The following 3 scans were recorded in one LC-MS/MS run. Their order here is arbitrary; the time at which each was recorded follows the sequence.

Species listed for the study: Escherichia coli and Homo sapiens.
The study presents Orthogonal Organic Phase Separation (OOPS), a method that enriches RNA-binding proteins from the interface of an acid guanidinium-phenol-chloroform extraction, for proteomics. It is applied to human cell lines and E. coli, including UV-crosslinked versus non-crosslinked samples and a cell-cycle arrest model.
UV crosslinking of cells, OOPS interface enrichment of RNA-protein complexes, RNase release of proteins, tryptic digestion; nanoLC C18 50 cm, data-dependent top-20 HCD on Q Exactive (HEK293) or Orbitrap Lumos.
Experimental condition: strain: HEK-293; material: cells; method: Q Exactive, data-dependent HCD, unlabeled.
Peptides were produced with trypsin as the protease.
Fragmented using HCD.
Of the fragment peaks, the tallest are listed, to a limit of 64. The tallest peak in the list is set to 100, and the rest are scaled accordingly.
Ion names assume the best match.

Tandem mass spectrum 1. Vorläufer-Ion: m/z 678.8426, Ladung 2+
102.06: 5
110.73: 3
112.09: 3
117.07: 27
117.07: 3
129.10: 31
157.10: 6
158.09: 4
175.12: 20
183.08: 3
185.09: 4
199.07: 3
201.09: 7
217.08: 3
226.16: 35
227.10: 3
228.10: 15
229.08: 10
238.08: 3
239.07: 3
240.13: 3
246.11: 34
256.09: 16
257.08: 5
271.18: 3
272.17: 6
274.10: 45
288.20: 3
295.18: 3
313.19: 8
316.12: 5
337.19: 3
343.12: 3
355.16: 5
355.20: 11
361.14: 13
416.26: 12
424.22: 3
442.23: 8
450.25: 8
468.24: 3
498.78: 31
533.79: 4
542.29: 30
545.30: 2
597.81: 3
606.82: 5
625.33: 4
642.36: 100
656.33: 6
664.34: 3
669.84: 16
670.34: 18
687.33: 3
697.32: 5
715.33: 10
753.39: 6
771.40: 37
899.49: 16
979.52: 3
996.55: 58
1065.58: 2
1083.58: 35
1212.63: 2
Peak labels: y1 +R at 175.12, y2 +L at 288.20, y3 +Q at 416.26, y4 +E at 545.30, y5 +P at 642.36, y6 +E at 771.40, y7 +K at 899.49, y7^2 at 450.25, y8 +P at 996.55, y8^2 at 498.78, y9 +S at 1083.58, y9^2 at 542.29, y10 +E at 1212.63, y10^2 at 606.82, b2 +[Carbamidomethyl]-SE at 274.10, b3 +S at 361.14, b6 +PKE at 715.33, y1-NH3 at 158.09, y2-NH3 at 271.18, y5-NH3 at 625.33, y6-H2O at 753.39, y8-NH3 at 979.52, y9-H2O at 1065.58, y9-NH3^2 at 533.79, y10-H2O^2 at 597.81, b2-H2O at 256.09, b3-H2O at 343.12, b6-H2O at 697.32, a1 at 117.07, a2 at 246.11, a6 at 687.33, precursor-H2O^2 at 669.84, int. SP-CO at 157.10, int. SP at 185.09, int. ES-H2O at 199.07, int. ES at 217.08, int. PK at 226.16, int. EP at 227.10, int. SPK-H2O at 295.18, int. SPK at 313.19, int. PKE-H2O at 337.19, int. PEQ at 355.16, int. PKE at 355.20, int. ESPK at 442.23, int. PEQL at 468.24, imm(E) at 102.06, imm(R-NH3) at 112.09, precursor-H2O^2+i at 670.34
Sequences that fit: {"[Carbamidomethyl]-SESPKEPEQLR": "highly likely, 85%"}
Recorded at 38.0 min

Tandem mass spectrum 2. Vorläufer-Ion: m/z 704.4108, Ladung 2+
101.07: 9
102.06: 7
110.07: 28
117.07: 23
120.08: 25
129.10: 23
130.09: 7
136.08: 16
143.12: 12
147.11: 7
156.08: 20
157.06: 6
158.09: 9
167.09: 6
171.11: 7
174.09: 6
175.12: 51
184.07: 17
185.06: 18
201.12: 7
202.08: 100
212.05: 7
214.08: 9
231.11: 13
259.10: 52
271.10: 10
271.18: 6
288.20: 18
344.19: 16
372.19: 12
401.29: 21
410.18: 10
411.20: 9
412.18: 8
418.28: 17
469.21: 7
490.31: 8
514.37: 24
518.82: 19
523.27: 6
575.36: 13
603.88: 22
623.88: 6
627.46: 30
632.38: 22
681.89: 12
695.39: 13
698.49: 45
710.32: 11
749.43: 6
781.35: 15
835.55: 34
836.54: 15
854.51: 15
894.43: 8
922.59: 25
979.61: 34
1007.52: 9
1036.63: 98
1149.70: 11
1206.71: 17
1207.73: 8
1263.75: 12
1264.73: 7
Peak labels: y1 +R at 175.12, y2 +L at 288.20, y3 +L at 401.29, y4 +L at 514.37, y5 +L at 627.46, y6 +A at 698.49, y7 +H at 835.55, y7^2 at 418.28, y8 +S at 922.59, y9 +G at 979.61, y9^2 at 490.31, y10 +G at 1036.63, y10^2 at 518.82, y11 +L at 1149.70, y11^2 at 575.36, y12 +G at 1206.71, y12^2 at 603.88, y13 +G at 1263.75, y13^2 at 632.38, b2 +[Carbamidomethyl]-SG at 202.08, b3 +G at 259.10, b4 +L at 372.19, b8 at 710.32, b9 +A at 781.35, b10 +L at 894.43, b11 +L at 1007.52, y1-NH3 at 158.09, y2-NH3 at 271.18, y13-NH3^2 at 623.88, b2-H2O at 184.07, b5-H2O at 411.20, a1 at 117.07, a2 at 174.09, a3 at 231.11, a4 at 344.19, precursor-H2O^2 at 695.39, int. GL-CO at 143.12, int. GL at 171.11, imm(H) at 110.07
Sequences that fit: {"[Carbamidomethyl]-SGGLGGSHALLLLR": "highly likely, 85%"}
Recorded at 70.9 min

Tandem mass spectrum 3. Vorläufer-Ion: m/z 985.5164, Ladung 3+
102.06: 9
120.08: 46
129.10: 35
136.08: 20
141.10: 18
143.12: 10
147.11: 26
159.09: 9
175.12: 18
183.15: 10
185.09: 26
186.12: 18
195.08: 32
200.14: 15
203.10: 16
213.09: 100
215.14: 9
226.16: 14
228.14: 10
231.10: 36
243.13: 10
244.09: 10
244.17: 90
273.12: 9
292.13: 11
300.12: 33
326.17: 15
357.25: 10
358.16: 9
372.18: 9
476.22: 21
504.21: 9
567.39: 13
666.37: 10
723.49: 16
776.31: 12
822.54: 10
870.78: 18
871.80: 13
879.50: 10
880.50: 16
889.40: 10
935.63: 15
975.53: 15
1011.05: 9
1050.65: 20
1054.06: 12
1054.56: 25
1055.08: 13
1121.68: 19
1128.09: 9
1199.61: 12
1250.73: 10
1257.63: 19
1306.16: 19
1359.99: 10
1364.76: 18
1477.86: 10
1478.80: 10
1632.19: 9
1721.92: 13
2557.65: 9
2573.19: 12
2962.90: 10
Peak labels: y1 +K at 147.11, y2 +P at 244.17, y3 +L at 357.25, y5 +PL at 567.39, y6 +R at 723.49, y7 +V at 822.54, y8 +L at 935.63, y9 +D at 1050.65, y11 +EA at 1250.73, y13 +IN at 1477.86, y15 +ED at 1721.92, y17^2 +N[Deamidated]I at 975.53, y18^2 +A at 1011.05, y19^2 +S at 1054.56, y20^2 +F at 1128.09, y23^2 +DSG at 1257.63, y24^2 +P at 1306.16, b2 +ET at 231.10, y1-H2O at 129.10, y2-H2O at 226.16, b2-H2O at 213.09, b3-H2O at 326.17, a1 at 102.06, a2 at 203.10, int. TL at 215.14, int. IE at 243.13, int. NE at 244.09, int. SGF at 292.13, int. PDS at 300.12, imm(F) at 120.08
Sequences that fit: {"ETLPDSGFSAN[Deamidated]IEDINEADLVRPLLPK": "highly likely, 90%"}
Recorded at 91.5 min